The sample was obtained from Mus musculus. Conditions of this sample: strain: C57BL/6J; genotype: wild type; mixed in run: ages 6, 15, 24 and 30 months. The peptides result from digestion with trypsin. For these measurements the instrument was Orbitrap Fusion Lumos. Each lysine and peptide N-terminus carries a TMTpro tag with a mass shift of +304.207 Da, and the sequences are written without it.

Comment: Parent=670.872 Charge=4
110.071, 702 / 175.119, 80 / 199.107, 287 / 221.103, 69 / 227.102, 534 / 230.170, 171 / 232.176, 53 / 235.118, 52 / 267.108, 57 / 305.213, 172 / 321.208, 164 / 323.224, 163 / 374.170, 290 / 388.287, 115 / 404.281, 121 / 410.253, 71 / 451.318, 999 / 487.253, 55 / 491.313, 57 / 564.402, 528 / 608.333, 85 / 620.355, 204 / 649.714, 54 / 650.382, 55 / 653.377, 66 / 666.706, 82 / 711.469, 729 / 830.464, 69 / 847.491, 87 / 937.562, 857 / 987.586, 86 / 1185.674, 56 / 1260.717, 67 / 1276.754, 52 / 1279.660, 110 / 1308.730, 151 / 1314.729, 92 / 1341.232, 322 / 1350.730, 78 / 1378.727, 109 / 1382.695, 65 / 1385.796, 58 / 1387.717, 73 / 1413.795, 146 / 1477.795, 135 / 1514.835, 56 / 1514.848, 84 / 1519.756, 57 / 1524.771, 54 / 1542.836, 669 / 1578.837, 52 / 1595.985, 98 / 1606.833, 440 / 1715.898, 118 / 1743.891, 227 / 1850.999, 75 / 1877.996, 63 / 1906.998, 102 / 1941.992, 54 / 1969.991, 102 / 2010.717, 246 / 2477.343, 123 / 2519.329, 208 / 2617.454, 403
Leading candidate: VSEARPSTM(ox)VVEHPEFLK
Conf.: confident, 99%
Mods: oxidation on M9
Molecular formula: C107[13C]14H196N26[15N]4O35S
Intensity explained: 69%
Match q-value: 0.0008
Species: Mus musculus
Observed mass: 2679.459 Da
Stretches of unproven order: A4-R5, P6-M9, P14-E15
Matched peaks:
y1 451.318
y5 937.562
y3 711.469
immonium H 110.071
b12-64 1542.836
int. PE 227.102
y2 564.402
b12 1606.833
int. PEF 374.170
int. PE-28 199.107
b13 1743.891
b3 620.355
tag ion 305.213
b11-64 1413.795
b11 1477.795
b1 404.281
a13 1715.898
b9 1279.660
b10 1378.727
b15 1969.991
b10-64 1314.729
b5 847.491
a10 1350.730
b5-17 830.464
b2 491.313
int. EH 267.108
int. PEFL 487.253
a15 1941.992
int. HP 235.118
a12 1578.837